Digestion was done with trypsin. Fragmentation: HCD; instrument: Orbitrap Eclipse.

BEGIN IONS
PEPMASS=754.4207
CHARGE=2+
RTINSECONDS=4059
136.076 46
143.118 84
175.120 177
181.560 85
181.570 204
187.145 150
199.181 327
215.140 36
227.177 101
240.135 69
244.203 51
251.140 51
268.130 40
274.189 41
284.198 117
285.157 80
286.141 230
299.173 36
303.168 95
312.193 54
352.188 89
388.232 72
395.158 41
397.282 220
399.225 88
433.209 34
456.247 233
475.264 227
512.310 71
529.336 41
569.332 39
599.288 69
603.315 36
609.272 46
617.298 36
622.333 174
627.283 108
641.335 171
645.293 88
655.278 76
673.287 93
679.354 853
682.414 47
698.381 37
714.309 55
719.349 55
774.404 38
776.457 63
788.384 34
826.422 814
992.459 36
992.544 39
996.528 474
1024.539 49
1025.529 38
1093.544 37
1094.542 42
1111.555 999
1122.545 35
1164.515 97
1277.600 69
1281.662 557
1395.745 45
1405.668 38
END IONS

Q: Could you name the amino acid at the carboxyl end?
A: Arginine [R].

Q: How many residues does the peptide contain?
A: Peptide length = 12 residues.

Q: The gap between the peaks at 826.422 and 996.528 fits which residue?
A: That is a gap of 170.106, so it matches lysine (K) with acetylation (residue mass 170.106).

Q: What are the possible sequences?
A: LLK(ac)DK(ac)FGFSNVR, 90%

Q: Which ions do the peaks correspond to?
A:
143.118  immonium K(ac)
175.120  y1
199.181  a2
227.177  b2
274.189  y2
284.198  internal-LK(ac)
286.141  internal-K(ac)D
388.232  y3
397.282  b3
399.225  internal-LK(ac)D
433.209  internal-DK(ac)F
456.247  internal-K(ac)DK(ac)
475.264  y4
512.310  b4
569.332  internal-LK(ac)DK(ac)
603.315  internal-K(ac)DK(ac)F
622.333  y5
641.335  y10^2
679.354  y6
682.414  b5
826.422  y7
996.528  y8
1093.544  y9-H2O
1094.542  y9-H2O+i
1111.555  y9
1281.662  y10

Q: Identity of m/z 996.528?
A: m/z 996.528 corresponds to y8, i.e. the last 8 residues (KFGFSNVR), charge 1+.